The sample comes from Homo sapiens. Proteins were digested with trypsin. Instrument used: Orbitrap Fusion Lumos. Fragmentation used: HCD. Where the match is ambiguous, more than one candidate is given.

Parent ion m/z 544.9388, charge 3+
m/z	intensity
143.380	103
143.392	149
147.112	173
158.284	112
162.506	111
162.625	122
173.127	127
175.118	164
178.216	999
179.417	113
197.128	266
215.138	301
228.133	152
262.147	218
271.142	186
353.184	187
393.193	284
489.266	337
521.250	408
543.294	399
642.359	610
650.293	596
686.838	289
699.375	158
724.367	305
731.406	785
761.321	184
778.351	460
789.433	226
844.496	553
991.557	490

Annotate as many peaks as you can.
175.118 -> y1 +R, 393.193 -> y3 +MS, 521.250 -> y4 +Q, 650.293 -> y5 +E, 778.351 -> y6 +Q, 761.321 -> y6-NH3, 686.838 -> y10-H2O++, 353.184 -> b3-H2O, 724.367 -> b5-H2O, 215.138 -> a2

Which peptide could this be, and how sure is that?
ELQK[+114.0429]ELQEQMSR
P(correct): 99%

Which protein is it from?
eIF5-mimic protein 2 (BZW1, Q7L1Q6), residues 256 to 267.

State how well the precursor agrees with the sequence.
Calc. m/z 544.9385, error +0.5 ppm.